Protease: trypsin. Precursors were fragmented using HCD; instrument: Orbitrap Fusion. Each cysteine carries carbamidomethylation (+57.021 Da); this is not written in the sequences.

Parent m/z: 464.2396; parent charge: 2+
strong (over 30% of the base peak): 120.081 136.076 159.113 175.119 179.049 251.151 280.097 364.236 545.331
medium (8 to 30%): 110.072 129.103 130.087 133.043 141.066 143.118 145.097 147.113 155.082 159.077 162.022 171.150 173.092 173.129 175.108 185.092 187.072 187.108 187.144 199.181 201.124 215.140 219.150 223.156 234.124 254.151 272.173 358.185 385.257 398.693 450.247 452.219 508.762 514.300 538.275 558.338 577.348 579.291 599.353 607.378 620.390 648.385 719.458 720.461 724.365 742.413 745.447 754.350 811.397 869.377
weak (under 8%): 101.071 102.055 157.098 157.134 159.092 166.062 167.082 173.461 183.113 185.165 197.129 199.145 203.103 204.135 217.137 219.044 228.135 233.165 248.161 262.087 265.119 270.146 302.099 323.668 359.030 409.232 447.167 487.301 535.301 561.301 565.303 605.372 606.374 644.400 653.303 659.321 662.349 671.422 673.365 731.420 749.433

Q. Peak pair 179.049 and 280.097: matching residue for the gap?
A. The two peaks differ by 101.048; this matches threonine (T), residue mass 101.048.

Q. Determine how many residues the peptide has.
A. The peptide is 9 residues long.

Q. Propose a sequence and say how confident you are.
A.
#1 LHLVGGATC (0.99)

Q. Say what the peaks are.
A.
m/z 110.07: H immonium
m/z 133.04: C(cam) immonium
m/z 179.05: y1
m/z 223.16: a2
m/z 251.15: b2
m/z 262.09: y2-H2O
m/z 280.10: y2
m/z 364.24: b3
m/z 398.69: y8-H2O²⁺
m/z 447.17: y5-H2O
m/z 577.35: b6
m/z 620.39: a7
m/z 648.39: b7
m/z 659.32: y7-H2O
m/z 731.42: b8-H2O
m/z 749.43: b8
Probable co-eluting peptide: ATVVFDTDEHPR (3+), giving b2 173.09, y1 175.12, y2 272.17, y3 409.23, y4 538.28, y5 653.30, y6 754.35, y7 869.38